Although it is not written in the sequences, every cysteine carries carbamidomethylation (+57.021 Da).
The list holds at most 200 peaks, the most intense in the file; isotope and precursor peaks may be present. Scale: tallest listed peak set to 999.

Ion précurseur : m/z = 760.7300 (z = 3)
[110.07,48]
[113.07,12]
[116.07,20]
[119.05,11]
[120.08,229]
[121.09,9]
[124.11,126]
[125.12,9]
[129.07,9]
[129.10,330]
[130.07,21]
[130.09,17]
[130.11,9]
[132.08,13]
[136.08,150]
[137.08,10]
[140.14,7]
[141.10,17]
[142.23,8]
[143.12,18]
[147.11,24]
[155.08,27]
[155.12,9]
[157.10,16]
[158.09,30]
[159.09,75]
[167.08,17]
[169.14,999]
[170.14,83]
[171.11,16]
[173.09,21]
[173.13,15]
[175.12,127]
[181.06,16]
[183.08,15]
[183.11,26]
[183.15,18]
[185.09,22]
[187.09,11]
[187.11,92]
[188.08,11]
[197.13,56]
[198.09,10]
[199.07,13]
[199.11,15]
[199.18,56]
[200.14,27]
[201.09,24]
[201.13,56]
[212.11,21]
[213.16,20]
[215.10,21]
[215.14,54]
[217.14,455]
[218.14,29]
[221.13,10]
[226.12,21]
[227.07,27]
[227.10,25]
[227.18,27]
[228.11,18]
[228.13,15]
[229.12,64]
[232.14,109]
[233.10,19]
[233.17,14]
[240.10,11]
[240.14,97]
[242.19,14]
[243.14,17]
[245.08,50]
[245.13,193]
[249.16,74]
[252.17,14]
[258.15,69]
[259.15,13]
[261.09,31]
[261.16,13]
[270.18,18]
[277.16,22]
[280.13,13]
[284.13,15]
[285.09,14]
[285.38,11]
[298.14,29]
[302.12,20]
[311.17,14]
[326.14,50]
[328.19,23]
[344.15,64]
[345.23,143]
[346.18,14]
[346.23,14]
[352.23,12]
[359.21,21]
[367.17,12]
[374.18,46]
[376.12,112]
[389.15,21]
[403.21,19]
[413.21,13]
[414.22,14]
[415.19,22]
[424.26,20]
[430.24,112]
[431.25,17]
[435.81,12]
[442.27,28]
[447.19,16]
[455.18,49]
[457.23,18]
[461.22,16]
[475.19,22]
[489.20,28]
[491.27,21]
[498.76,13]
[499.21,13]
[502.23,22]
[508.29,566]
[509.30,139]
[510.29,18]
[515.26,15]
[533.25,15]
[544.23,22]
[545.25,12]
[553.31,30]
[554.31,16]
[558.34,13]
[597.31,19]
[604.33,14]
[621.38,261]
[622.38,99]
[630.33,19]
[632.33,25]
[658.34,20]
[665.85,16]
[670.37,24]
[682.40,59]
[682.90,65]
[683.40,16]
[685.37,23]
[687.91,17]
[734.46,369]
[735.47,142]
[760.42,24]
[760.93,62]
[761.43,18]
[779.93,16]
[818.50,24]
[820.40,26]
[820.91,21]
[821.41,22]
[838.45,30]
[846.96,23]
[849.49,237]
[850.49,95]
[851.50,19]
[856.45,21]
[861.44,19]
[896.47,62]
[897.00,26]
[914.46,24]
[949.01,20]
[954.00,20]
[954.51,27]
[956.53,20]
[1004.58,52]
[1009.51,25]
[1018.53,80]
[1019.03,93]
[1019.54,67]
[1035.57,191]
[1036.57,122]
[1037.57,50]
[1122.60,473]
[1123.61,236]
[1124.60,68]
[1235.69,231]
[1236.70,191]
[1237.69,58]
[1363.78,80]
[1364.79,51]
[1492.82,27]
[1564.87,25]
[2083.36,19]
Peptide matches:
1) LMEDVEAEKLSWDLIYLGR: 99%
Theoretical neutral mass: 2279.1508 Da | Share of listed intensity explained: 63% | Bonds covered: 16 of 18 | Protein match: Inactive glycosyltransferase 25 family member 3 (CERCAM, Q5T4B2) | Observed mass: 2279.168 Da
Explained peaks: 136.08 imm Y, 137.08 imm Y isotope, 143.12 internal LG-CO, 158.09 y1-NH3, 159.09 imm W, 171.11 internal LG, 173.09 internal EA-CO, 173.13 internal LS-CO, 175.12 y1, 183.08 internal EA-H2O, 183.11 internal LS-H2O, 187.11 internal DV-CO, 199.18 internal LI-CO, 201.09 internal EA, 201.13 internal LS, 215.10 internal DV, 217.14 a2, 218.14 a2 isotope, 227.07 internal ED-H2O, 227.18 internal LI, 229.12 internal VE, 232.14 y2, 233.10 internal ME-CO, 240.14 internal EK-H2O, 242.19 internal KL, 245.08 internal ED, 245.13 b2, 249.16 internal IY-CO, 258.15 internal EK, 259.15 internal EK isotope, 261.09 internal ME, 277.16 internal IY, 302.12 internal WD, 326.14 internal EDV-H2O, 344.15 internal EDV, 345.23 y3, 346.18 a3, 346.23 y3 isotope, 374.18 b3, 376.12 internal MED, 389.15 internal SWD, 415.19 internal DVEA, 442.27 internal AEKL, 475.19 internal MEDV, 489.20 b4, 491.27 y4-NH3, 508.29 y4, 509.30 y4 isotope, 621.38 y5, 622.38 y5 isotope, 682.40 y11^2, 682.90 y11^2 isotope, 683.40 y11^2 2nd isotope, 734.46 y6, 735.47 y6 isotope, 838.45 y14-NH3^2, 846.96 y14^2, 849.49 y7, 850.49 y7 isotope, 1009.51 y17-H2O^2, 1018.53 y17^2, 1019.03 y17^2 isotope, 1019.54 y17^2 2nd isotope, 1035.57 y8, 1036.57 y8 isotope, 1037.57 y8 2nd isotope, 1122.60 y9, 1123.61 y9 isotope, 1235.69 y10, 1236.70 y10 isotope, 1237.69 y10 2nd isotope, 1363.78 y11, 1364.79 y11 isotope, 1492.82 y12

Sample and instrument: The origin of the sample is Homo sapiens. Peptides were generated by digestion with trypsin. The method of fragmentation was HCD.